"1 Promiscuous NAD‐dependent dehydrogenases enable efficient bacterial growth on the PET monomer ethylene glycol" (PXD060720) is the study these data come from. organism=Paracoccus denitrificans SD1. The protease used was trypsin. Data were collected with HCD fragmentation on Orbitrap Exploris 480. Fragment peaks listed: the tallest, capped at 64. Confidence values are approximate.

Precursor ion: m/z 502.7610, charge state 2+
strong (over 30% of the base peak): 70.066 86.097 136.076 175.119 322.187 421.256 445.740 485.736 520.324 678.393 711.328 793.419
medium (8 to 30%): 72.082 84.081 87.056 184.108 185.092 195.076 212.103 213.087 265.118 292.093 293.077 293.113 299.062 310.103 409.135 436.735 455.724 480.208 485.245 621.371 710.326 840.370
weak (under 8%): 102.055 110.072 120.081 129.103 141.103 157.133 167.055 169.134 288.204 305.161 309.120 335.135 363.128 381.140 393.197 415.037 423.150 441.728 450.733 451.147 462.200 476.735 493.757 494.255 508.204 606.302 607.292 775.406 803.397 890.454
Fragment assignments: 175.119 (y1 +R), 322.187 (y2 +F), 421.256 (y3 +V), 520.324 (y4 +V), 621.371 (y5 +T), 678.393 (y6 +G), 793.419 (y7 +D), 445.740 (y8(2+) +P), 212.103 (b2 +NP), 305.161 (y2-NH3), 775.406 (y7-H2O), 436.735 (y8-H2O(2+)), 195.076 (b2-NH3), 309.120 (b3-H2O), 310.103 (b3-NH3), 87.056 (a1), 184.108 (a2), 493.757 (precursor-H2O(2+)), 185.092 (int(PD-CO)), 213.087 (int(PD)), 70.066 (imm. P), 72.082 (imm. V), 120.081 (imm. F)
Proposed sequence: NPDGTVVFR
Probability: 99%
Modifications: none | Elemental formula: C44H69N13O14 | Calculated mass: 1003.5087 Da | Protein match: Vitamin B12-dependent ribonucleotide reductase (Pden_1384, A1B1U1) | Location: 29-37 | Organism: Paracoccus denitrificans | Observed mass: 1003.507 Da | Residues the ladder does not order: none